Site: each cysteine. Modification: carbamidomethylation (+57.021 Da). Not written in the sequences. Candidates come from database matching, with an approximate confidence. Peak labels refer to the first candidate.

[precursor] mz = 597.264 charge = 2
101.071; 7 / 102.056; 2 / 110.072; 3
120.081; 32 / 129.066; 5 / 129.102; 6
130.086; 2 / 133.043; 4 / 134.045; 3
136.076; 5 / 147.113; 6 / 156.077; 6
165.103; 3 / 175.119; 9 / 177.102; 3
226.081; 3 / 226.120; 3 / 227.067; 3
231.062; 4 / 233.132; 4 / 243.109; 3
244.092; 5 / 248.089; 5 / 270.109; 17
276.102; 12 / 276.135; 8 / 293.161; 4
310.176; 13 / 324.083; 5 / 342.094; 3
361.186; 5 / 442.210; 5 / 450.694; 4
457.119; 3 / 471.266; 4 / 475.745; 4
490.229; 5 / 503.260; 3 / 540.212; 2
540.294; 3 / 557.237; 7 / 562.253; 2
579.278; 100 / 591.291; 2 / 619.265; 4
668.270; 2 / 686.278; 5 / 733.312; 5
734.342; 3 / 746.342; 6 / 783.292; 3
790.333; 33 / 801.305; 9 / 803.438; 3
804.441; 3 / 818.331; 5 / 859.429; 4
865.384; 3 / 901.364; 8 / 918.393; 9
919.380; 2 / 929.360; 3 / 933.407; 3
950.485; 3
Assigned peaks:
mz,ion
790.33,y7+
120.08,immonium F
918.39,y8+
175.12,y1+
901.36,y8-NH3+
276.14,b3+
101.07,a2+
490.23,y4+
361.19,y3+
733.31,y6+
129.07,b2+
450.69,y8-H2O++
619.27,y5+
102.06,immonium E
Best match: AGFQGNEEADR, almost certain, 99%
Formula: C48H72N16O20 | Theoretical neutral mass: 1192.5109 Da | Intensity explained: 30% | Cleavages seen: 8 of 10 | Neutral mass: 1192.513 Da | Specificity: one end was not made by the enzyme

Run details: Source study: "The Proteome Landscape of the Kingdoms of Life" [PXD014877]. Sample details: organism: Gallus gallus; fraction: high-pH fraction 7. Proteins were cut into peptides with trypsin. Spectra from Q Exactive, fragmentation method HCD.